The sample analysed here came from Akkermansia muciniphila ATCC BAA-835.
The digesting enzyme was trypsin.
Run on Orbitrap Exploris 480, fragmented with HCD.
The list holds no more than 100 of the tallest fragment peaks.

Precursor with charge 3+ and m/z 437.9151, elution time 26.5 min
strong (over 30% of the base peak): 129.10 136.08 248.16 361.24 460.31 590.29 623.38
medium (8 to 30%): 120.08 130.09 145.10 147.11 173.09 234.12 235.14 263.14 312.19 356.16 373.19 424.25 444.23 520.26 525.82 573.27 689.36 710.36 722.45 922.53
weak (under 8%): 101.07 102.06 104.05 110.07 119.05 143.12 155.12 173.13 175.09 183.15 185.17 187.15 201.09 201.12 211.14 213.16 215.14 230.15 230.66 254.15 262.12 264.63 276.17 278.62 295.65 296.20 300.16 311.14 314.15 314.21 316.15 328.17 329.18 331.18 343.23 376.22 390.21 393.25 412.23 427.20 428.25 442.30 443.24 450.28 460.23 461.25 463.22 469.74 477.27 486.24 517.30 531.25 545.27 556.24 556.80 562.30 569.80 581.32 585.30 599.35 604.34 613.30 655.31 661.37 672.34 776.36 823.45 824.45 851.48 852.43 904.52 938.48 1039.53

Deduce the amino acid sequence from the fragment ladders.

The precursor is at m/z 437.9151, its charge is 3+, and its neutral mass is 1310.723 Da.

The y-ion series, read from the C-terminus, with a start of 19.018 (water plus a proton):
y1 147.11: +128.09 = K
y2 248.16: +101.05 = T
y3 361.24: +113.08 = L/I
y4 460.31: +99.07 = V
y5 623.38: +163.07 = Y
y6 722.45: +99.07 = V
y7 851.48: +129.03 = E
y8 922.53: +71.05 = A
Spacing between the final y ion and MH+: 389.20 = an unassigned stretch

b series | from N-terminus | start H+ (1.007):
b2 262.12: +261.11 = a gap that could be F + N
b3 390.21: +128.09 = K
b4 461.25: +71.04 = A
b5 590.29: +129.04 = E
b6 689.36: +99.07 = V

Sequence with mass gaps: [261.11 Da]KAEVYVLTK. Read L as L or I.

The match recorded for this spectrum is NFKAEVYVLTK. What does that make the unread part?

The gap of 261.11 is NF, calculated 261.111.
The peptide's calculated mass is 1310.723 Da.

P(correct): 0.99
Fragment matches:
m/z 136.08: immonium Y
m/z 460.31: y4
m/z 361.24: y3
m/z 248.16: y2
m/z 623.38: y5
m/z 129.10: y1-18
m/z 590.29: b5
m/z 147.11: y1
m/z 689.36: b6
m/z 120.08: immonium F
m/z 235.14: internal VY-28
m/z 263.14: internal VY
m/z 234.12: a2
m/z 373.19: b3-17
m/z 922.53: y8
m/z 444.23: b4-17
m/z 722.45: y6
m/z 130.09: y1-17
m/z 573.27: b5-17
m/z 525.82: y9^2+
m/z 312.19: y5^2+
m/z 230.15: y2-18
m/z 428.25: internal KAEV
m/z 102.06: immonium E
m/z 851.48: y7
m/z 672.34: b6-17
m/z 599.35: y10^2+
m/z 215.14: internal LT
m/z 201.09: internal AE
m/z 461.25: b4
m/z 300.16: internal AEV
m/z 213.16: internal VL
m/z 442.30: y4-18
m/z 230.66: y4^2+
m/z 185.17: internal VL-28
m/z 562.30: a5
m/z 329.18: internal KAE
m/z 262.12: b2
m/z 314.21: internal VLT
m/z 390.21: b3
m/z 904.52: y8-18
m/z 661.37: a6
m/z 343.23: y3-18
m/z 187.15: internal LT-28
m/z 276.17: internal FK
m/z 443.24: b4-18
m/z 376.22: internal YVL
m/z 296.20: internal VLT-18
m/z 463.22: internal AEVY
m/z 477.27: internal YVLT
m/z 517.30: y9-17^2+
m/z 295.65: b5^2+
Likely also present: TAVTDIEMFRK/3 at m/z 437.56, with b2 173.09, y3 450.28, y4 581.32, y5 710.36, y6 823.45, y7 938.48